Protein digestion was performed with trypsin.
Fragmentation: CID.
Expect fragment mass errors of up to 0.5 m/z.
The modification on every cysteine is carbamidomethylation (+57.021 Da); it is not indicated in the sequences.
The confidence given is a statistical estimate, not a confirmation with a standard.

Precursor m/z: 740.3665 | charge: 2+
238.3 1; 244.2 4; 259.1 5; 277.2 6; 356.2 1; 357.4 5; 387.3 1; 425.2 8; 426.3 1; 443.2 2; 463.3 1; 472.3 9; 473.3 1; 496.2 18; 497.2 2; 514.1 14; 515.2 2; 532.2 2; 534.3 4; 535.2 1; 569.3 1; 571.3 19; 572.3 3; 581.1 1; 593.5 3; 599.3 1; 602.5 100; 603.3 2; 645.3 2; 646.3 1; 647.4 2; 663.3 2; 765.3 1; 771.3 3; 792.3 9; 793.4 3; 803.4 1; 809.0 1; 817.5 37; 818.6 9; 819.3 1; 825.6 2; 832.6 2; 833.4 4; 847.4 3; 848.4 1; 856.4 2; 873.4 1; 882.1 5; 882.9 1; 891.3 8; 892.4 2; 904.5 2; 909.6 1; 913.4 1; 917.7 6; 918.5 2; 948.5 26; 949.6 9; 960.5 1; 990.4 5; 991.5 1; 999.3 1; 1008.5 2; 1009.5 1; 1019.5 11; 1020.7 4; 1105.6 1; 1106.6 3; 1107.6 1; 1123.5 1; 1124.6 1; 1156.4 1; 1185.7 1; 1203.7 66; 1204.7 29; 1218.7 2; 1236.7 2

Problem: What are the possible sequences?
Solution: EM[+15.9949]PSAMFVVDLPK [99%]

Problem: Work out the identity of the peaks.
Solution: y2 = 244.2, y3 = 357.4, y4 = 472.3, y5 = 571.3, y7 = 817.5, y8 = 948.5, y9 = 1019.5, y10 = 1106.6, y11 = 1203.7, y11^2 = 602.5, b2 = 277.2, y11-18^2 = 593.5, b2-18 = 259.1, b5-18 = 514.1, b7-18 = 792.3, b8-18 = 891.3, b9-18 = 990.4, b11-18 = 1218.7, y4 13C = 473.3, b5-18 13C = 515.2, y5 13C = 572.3, y7 13C = 818.6, b8-18 13C = 892.4, y8 13C = 949.6, b9-18 13C = 991.5, y9 13C = 1020.7, y10 13C = 1107.6, y11 13C = 1204.7

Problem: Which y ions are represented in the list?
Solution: y2, y3, y4, y5, y7, y8, y9, y10 and y11.

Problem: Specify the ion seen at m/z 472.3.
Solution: Assignment for m/z 472.3: y4, i.e. the last 4 residues (DLPK), charge 1+.

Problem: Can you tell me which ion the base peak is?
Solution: The ion observed at m/z 602.5 is y11^2. It represents the last 11 residues (PSAMFVVDLPK), charge 2+.

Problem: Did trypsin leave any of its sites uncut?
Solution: None.